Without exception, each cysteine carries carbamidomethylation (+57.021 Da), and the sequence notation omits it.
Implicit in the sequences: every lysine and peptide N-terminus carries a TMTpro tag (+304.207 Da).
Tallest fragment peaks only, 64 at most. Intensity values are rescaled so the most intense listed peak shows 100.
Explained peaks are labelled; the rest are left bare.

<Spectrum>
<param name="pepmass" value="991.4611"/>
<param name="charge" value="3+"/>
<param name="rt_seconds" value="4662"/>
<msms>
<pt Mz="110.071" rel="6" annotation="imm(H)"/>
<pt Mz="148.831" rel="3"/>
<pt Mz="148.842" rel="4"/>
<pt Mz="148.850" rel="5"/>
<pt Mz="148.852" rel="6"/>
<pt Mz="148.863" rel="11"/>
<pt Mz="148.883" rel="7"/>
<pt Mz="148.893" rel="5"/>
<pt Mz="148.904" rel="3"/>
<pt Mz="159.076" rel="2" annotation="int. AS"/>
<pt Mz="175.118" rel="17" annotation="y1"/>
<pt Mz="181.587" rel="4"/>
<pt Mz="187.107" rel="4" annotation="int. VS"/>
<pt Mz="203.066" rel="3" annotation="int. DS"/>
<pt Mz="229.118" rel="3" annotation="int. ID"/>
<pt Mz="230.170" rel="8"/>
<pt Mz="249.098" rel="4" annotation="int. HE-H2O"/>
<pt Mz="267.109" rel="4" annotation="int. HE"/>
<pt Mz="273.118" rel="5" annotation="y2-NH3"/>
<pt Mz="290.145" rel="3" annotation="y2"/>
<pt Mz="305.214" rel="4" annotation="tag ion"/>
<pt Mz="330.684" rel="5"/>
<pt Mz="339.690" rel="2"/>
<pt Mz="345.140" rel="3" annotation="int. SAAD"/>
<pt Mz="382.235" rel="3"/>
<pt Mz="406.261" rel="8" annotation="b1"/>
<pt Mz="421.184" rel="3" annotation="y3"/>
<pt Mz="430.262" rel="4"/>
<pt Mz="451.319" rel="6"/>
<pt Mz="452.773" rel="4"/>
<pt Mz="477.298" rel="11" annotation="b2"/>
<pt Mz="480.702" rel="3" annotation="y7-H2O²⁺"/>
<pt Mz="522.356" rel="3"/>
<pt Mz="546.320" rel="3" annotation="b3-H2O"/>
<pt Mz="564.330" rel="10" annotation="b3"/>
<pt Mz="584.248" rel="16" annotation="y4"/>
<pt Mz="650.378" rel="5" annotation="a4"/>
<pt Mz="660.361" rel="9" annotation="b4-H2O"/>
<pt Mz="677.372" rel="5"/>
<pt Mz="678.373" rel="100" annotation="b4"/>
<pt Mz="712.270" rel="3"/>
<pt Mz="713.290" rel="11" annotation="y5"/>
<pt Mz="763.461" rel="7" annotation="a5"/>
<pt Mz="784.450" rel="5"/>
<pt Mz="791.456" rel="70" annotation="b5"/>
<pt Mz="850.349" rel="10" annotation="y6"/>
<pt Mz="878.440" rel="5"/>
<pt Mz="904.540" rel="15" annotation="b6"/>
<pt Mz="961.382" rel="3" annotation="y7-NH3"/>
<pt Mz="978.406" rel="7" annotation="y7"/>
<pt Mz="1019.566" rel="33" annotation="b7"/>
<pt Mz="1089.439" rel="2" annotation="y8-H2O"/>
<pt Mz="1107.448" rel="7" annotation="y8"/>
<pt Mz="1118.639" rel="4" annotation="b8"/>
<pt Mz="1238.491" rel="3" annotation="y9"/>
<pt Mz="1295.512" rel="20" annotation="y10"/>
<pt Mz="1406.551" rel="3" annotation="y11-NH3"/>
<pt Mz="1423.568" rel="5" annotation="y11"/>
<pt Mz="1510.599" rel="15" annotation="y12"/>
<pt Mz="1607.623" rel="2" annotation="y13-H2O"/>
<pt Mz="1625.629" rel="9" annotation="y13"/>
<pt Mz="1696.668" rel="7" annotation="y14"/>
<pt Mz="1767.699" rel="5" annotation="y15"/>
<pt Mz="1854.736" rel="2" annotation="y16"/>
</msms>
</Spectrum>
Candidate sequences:
- TASNIIDVSAADSQGMEQHEYMDR | confident
Formula: C116[13C]7H195N33[15N]2O46S2; Species: Mus musculus; Precursor neutral mass: 2971.361 Da; Order not fixed by the main ion series: none

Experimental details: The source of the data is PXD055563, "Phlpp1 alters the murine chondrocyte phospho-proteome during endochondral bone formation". The origin of the sample is Mus musculus. Recorded for this sample: material: chondrocytes; extract: total protein (unenriched); fraction: 03. Digestion protease: trypsin. The measurements were made on Orbitrap Fusion Lumos.